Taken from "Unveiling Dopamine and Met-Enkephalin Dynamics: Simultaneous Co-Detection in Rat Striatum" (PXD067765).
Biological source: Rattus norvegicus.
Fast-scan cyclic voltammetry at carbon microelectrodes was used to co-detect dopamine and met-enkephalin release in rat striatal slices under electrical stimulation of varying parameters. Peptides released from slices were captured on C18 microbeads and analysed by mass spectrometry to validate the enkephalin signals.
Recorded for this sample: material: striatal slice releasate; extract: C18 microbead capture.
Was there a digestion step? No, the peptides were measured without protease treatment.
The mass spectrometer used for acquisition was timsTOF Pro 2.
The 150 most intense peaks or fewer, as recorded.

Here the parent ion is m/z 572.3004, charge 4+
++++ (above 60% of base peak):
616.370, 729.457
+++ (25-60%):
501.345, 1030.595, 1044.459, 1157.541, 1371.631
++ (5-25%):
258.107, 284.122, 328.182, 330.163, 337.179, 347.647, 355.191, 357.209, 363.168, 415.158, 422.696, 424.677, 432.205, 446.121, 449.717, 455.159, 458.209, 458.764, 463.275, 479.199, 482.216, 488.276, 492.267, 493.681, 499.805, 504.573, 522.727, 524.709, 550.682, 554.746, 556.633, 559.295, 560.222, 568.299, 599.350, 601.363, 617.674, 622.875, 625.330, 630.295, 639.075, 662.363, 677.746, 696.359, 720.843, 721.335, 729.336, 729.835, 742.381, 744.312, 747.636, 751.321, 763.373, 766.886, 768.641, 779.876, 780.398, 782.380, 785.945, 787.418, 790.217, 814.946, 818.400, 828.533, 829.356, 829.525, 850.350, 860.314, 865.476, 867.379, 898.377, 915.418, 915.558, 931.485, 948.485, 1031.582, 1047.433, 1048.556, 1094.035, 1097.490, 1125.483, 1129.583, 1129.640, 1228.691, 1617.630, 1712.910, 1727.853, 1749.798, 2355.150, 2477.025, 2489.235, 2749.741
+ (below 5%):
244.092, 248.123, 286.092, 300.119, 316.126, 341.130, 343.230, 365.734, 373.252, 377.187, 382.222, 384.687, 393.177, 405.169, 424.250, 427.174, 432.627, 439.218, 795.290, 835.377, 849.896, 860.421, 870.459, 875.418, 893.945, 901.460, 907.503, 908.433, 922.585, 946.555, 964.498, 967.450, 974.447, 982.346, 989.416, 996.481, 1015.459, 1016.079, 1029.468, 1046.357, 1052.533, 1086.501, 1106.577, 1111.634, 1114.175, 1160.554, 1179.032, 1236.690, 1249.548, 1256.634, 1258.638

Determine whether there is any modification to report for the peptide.
No modifications to list.

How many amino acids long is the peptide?
Its length is 21 residues.

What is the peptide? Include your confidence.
{"AKGHYTEGAELVDSVLDVVRK": "confident, 99%"}

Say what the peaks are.
258.107 int EGA, 328.182 int LVD, 377.187 b(4)-NH3, 422.696 b(8)++, 458.209 b(9)++, 501.345 y(4), 522.727 b(10)++, 599.350 y(5)-NH3, 616.370 y(5), 696.359 y(19)+++, 720.843 b(14)-H2O++, 721.335 b(14)-NH3++, 729.457 y(6), 729.835 b(14)++, 814.946 y(15)++, 828.533 y(7), 829.525 y(7) 13C, 865.476 y(16)++, 898.377 b(9)-NH3, 915.418 b(9), 915.558 y(8), 1030.595 y(9), 1031.582 y(9) 13C, 1044.459 b(10), 1111.634 y(10)-H2O, 1129.640 y(10), 1157.541 b(11), 1256.634 b(12), 1371.631 b(13), 1712.910 y(16)-NH3

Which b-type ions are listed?
b8, b9, b10, b11, b12, b13 and b14.

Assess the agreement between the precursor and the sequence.
The error is -12.7 ppm relative to the theoretical m/z of 572.3077.

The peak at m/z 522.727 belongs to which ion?
m/z: 522.727 | Ion: b(10)++ | Description: the first 10 residues (AKGHYTEGAE), charge 2+